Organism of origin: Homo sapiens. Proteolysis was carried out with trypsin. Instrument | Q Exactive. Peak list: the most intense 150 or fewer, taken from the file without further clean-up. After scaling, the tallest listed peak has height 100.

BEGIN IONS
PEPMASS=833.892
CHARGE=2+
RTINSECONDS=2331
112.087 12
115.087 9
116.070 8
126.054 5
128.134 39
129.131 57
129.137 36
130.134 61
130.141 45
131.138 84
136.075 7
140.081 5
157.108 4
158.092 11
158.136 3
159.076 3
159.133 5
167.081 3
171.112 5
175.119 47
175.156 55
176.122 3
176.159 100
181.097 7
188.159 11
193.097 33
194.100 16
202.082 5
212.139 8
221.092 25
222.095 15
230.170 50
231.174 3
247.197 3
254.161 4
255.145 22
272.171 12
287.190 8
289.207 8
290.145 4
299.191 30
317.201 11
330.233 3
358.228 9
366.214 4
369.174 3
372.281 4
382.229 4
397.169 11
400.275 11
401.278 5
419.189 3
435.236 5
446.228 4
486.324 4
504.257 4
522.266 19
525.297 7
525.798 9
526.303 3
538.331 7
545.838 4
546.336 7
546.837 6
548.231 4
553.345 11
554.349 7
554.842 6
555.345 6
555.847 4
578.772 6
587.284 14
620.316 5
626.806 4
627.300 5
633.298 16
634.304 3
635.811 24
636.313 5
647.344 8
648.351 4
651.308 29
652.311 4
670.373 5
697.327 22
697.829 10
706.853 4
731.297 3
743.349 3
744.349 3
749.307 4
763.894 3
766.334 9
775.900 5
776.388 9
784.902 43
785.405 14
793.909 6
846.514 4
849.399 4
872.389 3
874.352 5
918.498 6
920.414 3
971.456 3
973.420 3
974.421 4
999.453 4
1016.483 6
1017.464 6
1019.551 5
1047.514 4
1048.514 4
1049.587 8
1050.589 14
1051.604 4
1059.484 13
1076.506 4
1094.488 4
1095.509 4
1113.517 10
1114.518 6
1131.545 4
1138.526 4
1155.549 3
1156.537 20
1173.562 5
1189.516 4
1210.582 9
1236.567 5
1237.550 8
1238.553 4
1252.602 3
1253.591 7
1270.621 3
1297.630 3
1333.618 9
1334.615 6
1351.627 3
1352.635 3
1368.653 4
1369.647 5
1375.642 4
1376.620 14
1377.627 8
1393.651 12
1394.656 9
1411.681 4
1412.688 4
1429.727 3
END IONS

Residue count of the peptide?
It contains 12 residues.

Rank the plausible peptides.
1) [TMT6plex]-S[Phospho]PPPGRDESYPR (prob. 0.99)

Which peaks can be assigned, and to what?
112.087 = R-NH3 immonium, 128.134 = reporter, 129.131 = reporter, 129.137 = reporter, 130.134 = reporter, 130.141 = reporter, 131.138 = reporter, 136.075 = Y immonium, 157.108 = y1-H2O, 158.092 = y1-NH3, 175.119 = y1, 176.122 = y1 isotope, 230.170 = cleaved tag, 231.174 = cleaved tag isotope, 254.161 = y2-H2O, 255.145 = y2-NH3, 272.171 = y2, 369.174 = a1, 397.169 = b1, 435.236 = y3, 504.257 = y4-H2O, 522.266 = y4, 578.772 = y10-NH3 2+, 587.284 = y10 2+, 620.316 = internal PPPGRD, 626.806 = y11-H2O 2+, 627.300 = y11-NH3 2+, 633.298 = y5-H2O, 634.304 = y5-H2O isotope, 635.811 = y11 2+, 636.313 = y11 2+ isotope, 651.308 = y5, 652.311 = y5 isotope, 749.307 = y6-NH3, 766.334 = y6, 784.902 = precursor-H3PO4 2+, 785.405 = precursor-H3PO4 2+ isotope, 918.498 = b7-H3PO4, 999.453 = b7-NH3, 1016.483 = b7, 1059.484 = y9-NH3, 1076.506 = y9, 1155.549 = y10-H2O, 1156.537 = y10-NH3, 1173.562 = y10, 1252.602 = y11-H2O, 1253.591 = y11-NH3, 1270.621 = y11, 1297.630 = b10-H3PO4

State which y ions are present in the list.
y1, y2, y3, y4, y5, y6, y9, y10 and y11.